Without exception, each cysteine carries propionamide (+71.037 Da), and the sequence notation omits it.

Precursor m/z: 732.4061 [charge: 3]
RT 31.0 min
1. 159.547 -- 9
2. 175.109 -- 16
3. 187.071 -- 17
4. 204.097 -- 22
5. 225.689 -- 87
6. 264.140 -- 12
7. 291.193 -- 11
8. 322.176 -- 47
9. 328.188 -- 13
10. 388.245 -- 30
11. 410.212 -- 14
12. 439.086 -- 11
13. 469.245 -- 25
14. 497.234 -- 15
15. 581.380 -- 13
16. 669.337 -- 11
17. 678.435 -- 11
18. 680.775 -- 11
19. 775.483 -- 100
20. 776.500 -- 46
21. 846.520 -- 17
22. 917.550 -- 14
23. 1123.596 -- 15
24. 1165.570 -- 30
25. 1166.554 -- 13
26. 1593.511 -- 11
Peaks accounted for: 581.380 is y(5), 291.193 is y(5)++, 678.435 is y(6) +P, 775.483 is y(7) +P, 388.245 is y(7)++, 846.520 is y(8) +A, 917.550 is y(9) +A, 497.234 is b(6), 1165.570 is b(12)
Matches:
  PSGPSAPVTIEELAAPPPPVLR (0.90)
Chemical formula: C100H163N25O30
Mass error: -1.5 ppm
Intensity explained: 39%
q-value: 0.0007
Specificity: one end was not made by the enzyme

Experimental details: Proteins were proteolysed with trypsin. Run on Orbitrap Exploris 240, fragmented with HCD.